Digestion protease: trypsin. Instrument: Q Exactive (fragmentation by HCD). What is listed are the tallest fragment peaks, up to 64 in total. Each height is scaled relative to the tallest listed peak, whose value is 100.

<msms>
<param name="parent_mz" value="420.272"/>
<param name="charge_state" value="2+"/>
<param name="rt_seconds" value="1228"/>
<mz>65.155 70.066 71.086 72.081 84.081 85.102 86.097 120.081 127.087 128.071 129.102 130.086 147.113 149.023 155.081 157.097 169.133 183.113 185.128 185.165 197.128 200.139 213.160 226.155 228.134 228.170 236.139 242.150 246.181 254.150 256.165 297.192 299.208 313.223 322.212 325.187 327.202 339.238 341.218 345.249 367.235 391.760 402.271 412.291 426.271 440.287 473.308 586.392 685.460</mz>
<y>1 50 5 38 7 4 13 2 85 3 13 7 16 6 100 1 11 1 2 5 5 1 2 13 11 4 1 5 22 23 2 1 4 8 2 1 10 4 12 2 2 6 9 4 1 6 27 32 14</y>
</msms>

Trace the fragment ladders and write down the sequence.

Precursor m/z 420.272, charge 2+, neutral mass 838.529 Da.

y series, read from the C-terminus, starting from water plus a proton (19.018):
y1 147.113: +128.095 = K
y2 246.181: +99.068 = V
y3 345.249: +99.068 = V
y4 402.271: +57.022 = G
y5 473.308: +71.037 = A
y6 586.392: +113.084 = L/I
y7 685.460: +99.068 = V
MH+ minus the last y ion: 154.08 = a gap that may be G + P (this step gives no order)

b ladder, starting at 1.007 for a proton, read from the N-terminus:
b2 155.081: +154.074 = a gap that may be G + P (this step gives no order)
b3 254.150: +99.069 = V
b4 367.235: +113.085 = L/I

These singly charged ions give only part of the sequence: [154.074]VLAGVVK. L is written for L/I.

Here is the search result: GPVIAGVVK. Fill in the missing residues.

154.074: GP, 154.074 by calculation
Total: 838.528 Da calculated, 838.529 Da from the precursor.

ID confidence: secure
Assignments: 70.066 = immonium P, 72.081 = immonium V, 84.081 = immonium K-17, 86.097 = immonium L/I, 127.087 = a(2), 129.102 = y(1)-18, 130.086 = y(1)-17, 147.113 = y(1), 155.081 = b(2), 157.097 = internal GV, 169.133 = internal PV-28, 185.128 = internal IA, 185.165 = internal VI-28, 197.128 = internal PV, 213.160 = internal VI, 226.155 = a(3), 228.134 = internal AGV, 228.170 = y(2)-18, 236.139 = b(3)-18, 242.150 = internal IAG, 246.181 = y(2), 254.150 = b(3), 256.165 = internal GVV, 327.202 = internal AGVV, 339.238 = a(4), 341.218 = internal VIAG, 345.249 = y(3), 367.235 = b(4), 391.760 = y(8)(2+), 402.271 = y(4), 473.308 = y(5), 586.392 = y(6), 685.460 = y(7)